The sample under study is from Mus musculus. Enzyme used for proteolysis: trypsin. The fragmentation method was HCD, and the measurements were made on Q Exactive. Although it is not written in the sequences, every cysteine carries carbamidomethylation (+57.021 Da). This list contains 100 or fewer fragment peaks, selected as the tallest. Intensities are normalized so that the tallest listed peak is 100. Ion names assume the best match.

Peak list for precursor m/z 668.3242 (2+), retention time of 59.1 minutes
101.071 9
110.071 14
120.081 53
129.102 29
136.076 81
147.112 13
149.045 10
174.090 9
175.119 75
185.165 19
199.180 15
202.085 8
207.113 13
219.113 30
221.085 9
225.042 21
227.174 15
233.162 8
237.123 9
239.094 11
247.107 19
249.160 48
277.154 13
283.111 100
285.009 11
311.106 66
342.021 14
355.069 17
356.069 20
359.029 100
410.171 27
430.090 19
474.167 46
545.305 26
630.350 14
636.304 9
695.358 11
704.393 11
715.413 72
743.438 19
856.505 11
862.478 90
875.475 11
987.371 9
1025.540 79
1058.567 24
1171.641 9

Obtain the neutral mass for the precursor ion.
The neutral mass is 1334.634 Da, from (m/z − 1.00728) × 2.

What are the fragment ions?
120.081 imm(F) | 136.076 imm(Y) | 175.119 y1+ | 247.107 b2-CH4SO+ | 283.111 a2+ | 311.106 b2+ | 410.171 b3-CH4SO+ | 474.167 b3+ | 545.305 y5+ | 715.413 y7+ | 862.478 y8+ | 1025.540 y9+

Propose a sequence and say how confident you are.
{"M[Oxidation]YYFGIAALDR": "99%"}

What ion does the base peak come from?
The ion at m/z 283.111 is a2+, corresponding to the first 2 residues (MY), charge 1+, minus CO.

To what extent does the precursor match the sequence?
Using the theoretical m/z of 668.3237, one obtains an error of +0.7 ppm.

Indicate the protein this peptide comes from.
CCR4-NOT transcription complex subunit 1 (Cnot1, Q6ZQ08), residues 949 to 959.